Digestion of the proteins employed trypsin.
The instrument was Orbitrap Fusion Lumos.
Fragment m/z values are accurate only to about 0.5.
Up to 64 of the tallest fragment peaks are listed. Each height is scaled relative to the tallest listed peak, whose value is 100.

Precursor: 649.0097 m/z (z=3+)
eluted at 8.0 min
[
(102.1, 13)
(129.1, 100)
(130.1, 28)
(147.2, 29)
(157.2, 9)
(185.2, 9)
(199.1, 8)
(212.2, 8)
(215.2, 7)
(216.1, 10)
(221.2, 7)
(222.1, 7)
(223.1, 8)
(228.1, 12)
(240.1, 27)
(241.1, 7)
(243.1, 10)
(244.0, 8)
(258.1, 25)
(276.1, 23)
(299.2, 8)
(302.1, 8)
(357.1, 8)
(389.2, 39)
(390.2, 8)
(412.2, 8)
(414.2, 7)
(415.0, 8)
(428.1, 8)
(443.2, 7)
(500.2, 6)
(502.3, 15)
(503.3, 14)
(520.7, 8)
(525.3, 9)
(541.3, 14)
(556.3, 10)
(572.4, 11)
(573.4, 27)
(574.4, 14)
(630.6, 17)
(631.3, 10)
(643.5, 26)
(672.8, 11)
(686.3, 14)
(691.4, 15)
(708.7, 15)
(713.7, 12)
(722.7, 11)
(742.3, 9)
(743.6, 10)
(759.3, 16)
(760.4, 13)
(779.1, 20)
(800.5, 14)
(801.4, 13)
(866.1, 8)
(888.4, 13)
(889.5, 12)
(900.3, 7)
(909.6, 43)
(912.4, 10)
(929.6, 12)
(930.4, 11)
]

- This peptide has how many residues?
  The peptide is 17 residues long.

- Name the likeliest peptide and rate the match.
  #1 KSEDEGIEKENLAILEK	0.99

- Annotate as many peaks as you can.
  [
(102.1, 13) [?]
(129.1, 100) [y1-H2O]
(130.1, 28) [?]
(147.2, 29) [y1]
(157.2, 9) [?]
(185.2, 9) [?]
(199.1, 8) [b2-NH3]
(212.2, 8) [?]
(215.2, 7) [?]
(216.1, 10) [b2]
(221.2, 7) [?]
(222.1, 7) [?]
(223.1, 8) [?]
(228.1, 12) [?]
(240.1, 27) [?]
(241.1, 7) [?]
(243.1, 10) [?]
(244.0, 8) [?]
(258.1, 25) [y2-H2O]
(276.1, 23) [y2]
(299.2, 8) [?]
(302.1, 8) [?]
(357.1, 8) [?]
(389.2, 39) [y3]
(390.2, 8) [y3+i]
(412.2, 8) [?]
(414.2, 7) [?]
(415.0, 8) [?]
(428.1, 8) [?]
(443.2, 7) [b4-NH3]
(500.2, 6) [?]
(502.3, 15) [y4]
(503.3, 14) [?]
(520.7, 8) [?]
(525.3, 9) [?]
(541.3, 14) [?]
(556.3, 10) [y5-NH3]
(572.4, 11) [?]
(573.4, 27) [y5]
(574.4, 14) [?]
(630.6, 17) [b11^2]
(631.3, 10) [?]
(643.5, 26) [?]
(672.8, 11) [?]
(686.3, 14) [y6]
(691.4, 15) [?]
(708.7, 15) [?]
(713.7, 12) [?]
(722.7, 11) [b13^2]
(742.3, 9) [b7-NH3]
(743.6, 10) [y13^2]
(759.3, 16) [b7]
(760.4, 13) [?]
(779.1, 20) [b14^2]
(800.5, 14) [y7]
(801.4, 13) [?]
(866.1, 8) [?]
(888.4, 13) [b8]
(889.5, 12) [?]
(900.3, 7) [?]
(909.6, 43) [?]
(912.4, 10) [?]
(929.6, 12) [y8]
(930.4, 11) [?]
]